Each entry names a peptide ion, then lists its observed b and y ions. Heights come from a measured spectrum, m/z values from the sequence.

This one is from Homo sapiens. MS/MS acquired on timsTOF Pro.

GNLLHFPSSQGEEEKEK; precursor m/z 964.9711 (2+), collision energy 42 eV
1531.702:31 y13
1525.692:40 b14
1247.575:47 y11
976.458:100 y8
848.400:30 y7
682.367:79 b6
535.299:100 b5
398.240:71 b4

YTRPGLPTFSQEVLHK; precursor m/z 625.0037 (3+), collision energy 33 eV
1185.626:15 y10
1120.579:25 b10
1088.573:29 y9
1033.547:29 b9
987.526:52 y8
886.478:73 b8
855.470:25 y15^2
840.457:63 y7
804.946:34 y14^2
795.420:24 b14^2
753.425:36 y6
689.344:23 b12^2
688.378:100 b6
625.367:97 y5
624.822:25 b11^2
593.317:26 y10^2
575.294:65 b5
560.793:34 b10^2
544.790:36 y9^2
518.272:23 b4
496.324:60 y4
494.267:59 y8^2
443.743:52 b8^2
421.219:86 b3
420.732:34 y7^2
397.256:25 y3
393.219:24 b7^2
344.692:54 b6^2
284.172:41 y2
265.118:25 b2

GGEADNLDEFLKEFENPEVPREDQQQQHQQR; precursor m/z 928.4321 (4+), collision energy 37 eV
1147.039:60 y18^2
1073.505:63 y17^2
1008.983:31 y16^2
952.471:34 y7
951.962:73 y15^2
904.902:66 b16^2
847.881:44 b15^2
789.380:48 y12^2
772.311:44 b8
709.825:74 b13^2
657.284:25 b7
645.304:97 b12^2
544.200:26 b6
430.157:61 b5
315.130:100 b4